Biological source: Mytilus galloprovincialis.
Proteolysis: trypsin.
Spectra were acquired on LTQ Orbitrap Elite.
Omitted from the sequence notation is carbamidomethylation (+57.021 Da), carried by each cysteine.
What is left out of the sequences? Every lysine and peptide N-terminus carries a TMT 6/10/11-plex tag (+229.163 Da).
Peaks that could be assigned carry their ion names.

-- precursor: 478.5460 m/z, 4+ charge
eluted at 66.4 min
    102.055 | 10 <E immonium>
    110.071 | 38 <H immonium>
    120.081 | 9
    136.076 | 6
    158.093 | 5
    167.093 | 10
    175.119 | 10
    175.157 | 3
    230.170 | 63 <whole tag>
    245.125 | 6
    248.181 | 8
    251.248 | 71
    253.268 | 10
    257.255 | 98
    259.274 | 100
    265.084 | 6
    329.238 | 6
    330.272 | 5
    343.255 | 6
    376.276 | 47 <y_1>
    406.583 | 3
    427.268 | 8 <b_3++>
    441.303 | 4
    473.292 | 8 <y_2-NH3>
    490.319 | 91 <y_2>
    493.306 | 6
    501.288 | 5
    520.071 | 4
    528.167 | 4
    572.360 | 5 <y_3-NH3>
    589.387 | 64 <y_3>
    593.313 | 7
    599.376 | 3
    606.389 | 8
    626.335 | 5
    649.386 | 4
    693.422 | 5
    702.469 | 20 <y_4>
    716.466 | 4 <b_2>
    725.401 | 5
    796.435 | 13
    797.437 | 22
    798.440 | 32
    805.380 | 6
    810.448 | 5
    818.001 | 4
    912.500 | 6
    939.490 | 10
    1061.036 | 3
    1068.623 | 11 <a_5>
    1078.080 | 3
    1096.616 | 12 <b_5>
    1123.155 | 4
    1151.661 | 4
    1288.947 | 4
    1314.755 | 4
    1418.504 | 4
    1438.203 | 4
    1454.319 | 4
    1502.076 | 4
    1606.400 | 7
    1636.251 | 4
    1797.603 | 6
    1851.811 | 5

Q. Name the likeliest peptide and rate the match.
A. EKHNELIVNK
Estimated probability: 99%
Alternatives: none

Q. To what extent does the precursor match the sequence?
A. Expected m/z 478.5462; deviation -0.5 ppm.

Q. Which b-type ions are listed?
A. b2, b3 and b5.

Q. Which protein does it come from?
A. Gasdermin pore forming domain-containing protein (MGAL_10B018591, A0A8B6CLD1), residues 417 to 426.

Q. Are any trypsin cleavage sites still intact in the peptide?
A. 1 altogether: after K2.